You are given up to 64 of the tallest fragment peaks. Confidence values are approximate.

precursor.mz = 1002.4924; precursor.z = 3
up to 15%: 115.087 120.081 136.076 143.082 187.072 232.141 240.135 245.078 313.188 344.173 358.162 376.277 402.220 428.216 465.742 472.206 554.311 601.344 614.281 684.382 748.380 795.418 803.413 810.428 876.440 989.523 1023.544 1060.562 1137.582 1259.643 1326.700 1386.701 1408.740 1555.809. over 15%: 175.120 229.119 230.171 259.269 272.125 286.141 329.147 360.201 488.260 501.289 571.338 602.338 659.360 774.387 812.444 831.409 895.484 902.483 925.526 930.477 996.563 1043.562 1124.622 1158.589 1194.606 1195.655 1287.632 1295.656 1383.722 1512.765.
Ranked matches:
  (+229.16)-GDVTGDGVIDEVFLTGNQM(+15.99)PGSPLWR: 90%
Precursor mass error: -8.3 ppm; Matched intensity: 64%; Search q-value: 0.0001; Order not fixed by the main ion series: G1-D2, F13-M19, P20-S22, P23-W25
Peak annotations: imm F at 120.081, y1 at 175.120, ID internal at 229.119, whole tag at 230.171, DE internal at 245.078, DGV internal at 272.125, GDGV internal at 329.147, y2-NH3 at 344.173, IDE internal at 358.162, b2 at 402.220, b3 at 501.289, y4-NH3 at 554.311, y4 at 571.338, b4 at 602.338, b5 at 659.360, b6 at 774.387, y7-NH3 at 795.418, a7 at 803.413, y7 at 812.444, b7 at 831.409, y8-CH4SO at 895.484, a8 at 902.483, b8 at 930.477, y9-CH4SO at 1023.544, b9 at 1043.562, y10-CH4SO at 1137.582, b10 at 1158.589, y11-CH4SO at 1194.606, a11 at 1259.643, b11 at 1287.632, y12-CH4SO at 1295.656, b12 at 1386.701, y13-CH4SO at 1408.740, y14-CH4SO at 1555.809

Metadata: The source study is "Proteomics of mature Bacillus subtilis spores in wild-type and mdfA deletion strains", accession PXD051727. The sample is from Bacillus subtilis PY79. Conditions of this sample: strain: PY79; material: mature spores; extract: high pH reversed-phase peptide fraction; fraction: 3. Proteolytic enzyme: trypsin. The mass spectrometer used for acquisition was Orbitrap Fusion.